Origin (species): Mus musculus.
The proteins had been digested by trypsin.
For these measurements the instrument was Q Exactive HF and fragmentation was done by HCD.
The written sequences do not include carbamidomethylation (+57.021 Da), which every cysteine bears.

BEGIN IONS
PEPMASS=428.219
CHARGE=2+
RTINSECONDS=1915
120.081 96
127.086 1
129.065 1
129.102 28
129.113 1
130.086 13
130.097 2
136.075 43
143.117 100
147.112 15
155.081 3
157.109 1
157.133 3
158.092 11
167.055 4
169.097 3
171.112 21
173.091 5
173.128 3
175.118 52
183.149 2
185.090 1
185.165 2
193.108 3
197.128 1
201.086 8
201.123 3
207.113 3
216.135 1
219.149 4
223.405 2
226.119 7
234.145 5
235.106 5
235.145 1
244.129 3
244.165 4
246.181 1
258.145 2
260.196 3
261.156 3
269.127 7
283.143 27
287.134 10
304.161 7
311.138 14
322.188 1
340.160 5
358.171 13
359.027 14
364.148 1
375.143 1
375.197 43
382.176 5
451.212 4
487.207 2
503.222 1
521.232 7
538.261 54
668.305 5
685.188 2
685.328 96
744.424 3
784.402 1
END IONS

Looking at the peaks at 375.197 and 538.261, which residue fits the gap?
For a gap of 163.064, the match is tyrosine (Y), with residue mass 163.063.

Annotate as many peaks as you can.
175.118 = y1+ +R, 304.161 = y2+ +E, 375.197 = y3+ +A, 538.261 = y4+ +Y, 685.328 = y5+ +F, 784.402 = y6+ +V, 171.112 = b2+ +AV, 157.109 = y1-H2O+, 158.092 = y1-NH3+, 287.134 = y2-NH3+, 358.171 = y3-NH3+, 521.232 = y4-NH3+, 668.305 = y5-NH3+, 143.117 = a2+, 173.091 = internal AE-CO, 201.086 = internal AE, 207.113 = internal YA-CO, 235.106 = internal YA, 283.143 = internal FY-CO, 311.138 = internal FY, 364.148 = internal YAE, 382.176 = internal FYA, 120.081 = imm F, 129.113 = imm R, 136.075 = imm Y

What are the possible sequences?
AVFYAER, probability 99%

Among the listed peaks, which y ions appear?
y1, y2, y3, y4, y5 and y6.

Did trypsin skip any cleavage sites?
None present.

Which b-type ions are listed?
b2.

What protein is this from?
Neurobeachin (Nbea, Q9EPN1), residues 2345 to 2351.